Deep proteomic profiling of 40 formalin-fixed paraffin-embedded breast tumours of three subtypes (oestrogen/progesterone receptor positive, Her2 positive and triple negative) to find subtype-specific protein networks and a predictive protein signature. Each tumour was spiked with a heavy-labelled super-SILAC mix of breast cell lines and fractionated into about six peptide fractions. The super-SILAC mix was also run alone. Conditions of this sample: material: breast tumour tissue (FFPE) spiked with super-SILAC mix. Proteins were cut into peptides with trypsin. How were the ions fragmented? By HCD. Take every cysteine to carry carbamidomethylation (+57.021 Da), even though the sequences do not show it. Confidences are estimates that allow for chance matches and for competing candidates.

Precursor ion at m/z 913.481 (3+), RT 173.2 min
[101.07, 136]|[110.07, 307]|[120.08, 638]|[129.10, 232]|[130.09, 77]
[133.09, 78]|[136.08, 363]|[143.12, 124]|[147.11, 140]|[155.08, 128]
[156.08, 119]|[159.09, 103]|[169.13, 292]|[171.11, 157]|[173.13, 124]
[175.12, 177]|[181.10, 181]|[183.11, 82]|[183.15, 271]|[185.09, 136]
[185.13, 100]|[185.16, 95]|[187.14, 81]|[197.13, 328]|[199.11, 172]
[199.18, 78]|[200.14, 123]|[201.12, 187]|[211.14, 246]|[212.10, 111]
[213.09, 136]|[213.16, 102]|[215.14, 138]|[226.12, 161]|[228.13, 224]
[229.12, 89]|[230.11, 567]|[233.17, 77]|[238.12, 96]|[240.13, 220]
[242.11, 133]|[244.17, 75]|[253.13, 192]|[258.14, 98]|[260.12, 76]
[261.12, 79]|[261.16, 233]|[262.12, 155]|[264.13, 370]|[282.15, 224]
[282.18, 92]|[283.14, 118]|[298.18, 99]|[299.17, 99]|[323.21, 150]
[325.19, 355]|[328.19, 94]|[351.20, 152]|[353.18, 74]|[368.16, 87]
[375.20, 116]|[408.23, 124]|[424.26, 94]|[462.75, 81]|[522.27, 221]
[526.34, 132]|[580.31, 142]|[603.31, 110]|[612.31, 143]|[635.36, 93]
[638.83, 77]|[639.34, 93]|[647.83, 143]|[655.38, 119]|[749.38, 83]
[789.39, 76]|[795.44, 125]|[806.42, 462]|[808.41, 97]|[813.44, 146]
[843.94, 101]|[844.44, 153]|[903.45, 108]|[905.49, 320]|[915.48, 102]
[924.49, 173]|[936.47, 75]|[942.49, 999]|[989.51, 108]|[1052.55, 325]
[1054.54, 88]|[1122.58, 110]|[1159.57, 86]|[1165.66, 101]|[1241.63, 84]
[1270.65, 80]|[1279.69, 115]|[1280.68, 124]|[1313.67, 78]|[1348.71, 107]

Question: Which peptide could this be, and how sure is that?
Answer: (ac)-KQKVEGTEPTTAFNLFVGNLNFNK, probability 0.98

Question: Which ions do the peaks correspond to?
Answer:
101.07,immonium Q
120.08,immonium F
129.10,y1-H2O+
130.09,y1-NH3+
143.12,a1+
147.11,y1+
171.11,b1+
261.16,y2+
282.15,b2-NH3+
299.17,b2+
375.20,y6++
408.23,y3+
462.75,b8-H2O++
522.27,y4+
526.34,b4+
612.31,b11-H2O++
635.36,y5+
647.83,b12-H2O++
655.38,b5+
749.38,y6+
789.39,y7-NH3+
795.44,b7-H2O+
806.42,y7+
813.44,b7+
843.94,b15++
844.44,b15++ 13C
905.49,y8+
924.49,b8-H2O+
942.49,b8+
1052.55,y9+
1122.58,b10-H2O+
1165.66,y10+
1241.63,b11+
1279.69,y11+

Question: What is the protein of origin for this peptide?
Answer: Nucleolin (NCL, P19338), residues 295 to 318.

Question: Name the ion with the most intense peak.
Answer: Assignment for m/z 942.49: b8+, i.e. the first 8 residues (KQKVEGTE), charge 1+.